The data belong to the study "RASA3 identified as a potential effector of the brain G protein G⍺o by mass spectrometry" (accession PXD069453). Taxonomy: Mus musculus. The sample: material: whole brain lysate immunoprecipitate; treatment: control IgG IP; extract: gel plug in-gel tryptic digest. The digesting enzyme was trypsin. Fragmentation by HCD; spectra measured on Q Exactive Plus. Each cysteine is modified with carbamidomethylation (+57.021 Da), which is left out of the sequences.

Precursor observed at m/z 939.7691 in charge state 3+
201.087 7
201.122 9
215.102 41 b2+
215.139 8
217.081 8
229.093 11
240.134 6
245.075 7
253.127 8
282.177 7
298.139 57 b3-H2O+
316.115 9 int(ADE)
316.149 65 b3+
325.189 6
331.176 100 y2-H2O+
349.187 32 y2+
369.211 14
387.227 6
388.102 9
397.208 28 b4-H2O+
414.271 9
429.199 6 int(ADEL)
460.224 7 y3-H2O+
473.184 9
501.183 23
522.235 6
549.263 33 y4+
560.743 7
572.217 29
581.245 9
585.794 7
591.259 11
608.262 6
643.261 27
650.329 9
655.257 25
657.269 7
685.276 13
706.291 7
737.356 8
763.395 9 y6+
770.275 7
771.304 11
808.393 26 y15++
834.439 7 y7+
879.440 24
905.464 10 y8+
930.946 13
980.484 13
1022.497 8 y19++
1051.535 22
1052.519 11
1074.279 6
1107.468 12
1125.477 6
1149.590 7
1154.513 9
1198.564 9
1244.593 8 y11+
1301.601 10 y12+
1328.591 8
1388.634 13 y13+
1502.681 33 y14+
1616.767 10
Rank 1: VDTVNNMADELINSGHSDAATIAEW(+15.99)K
P(correct): 75%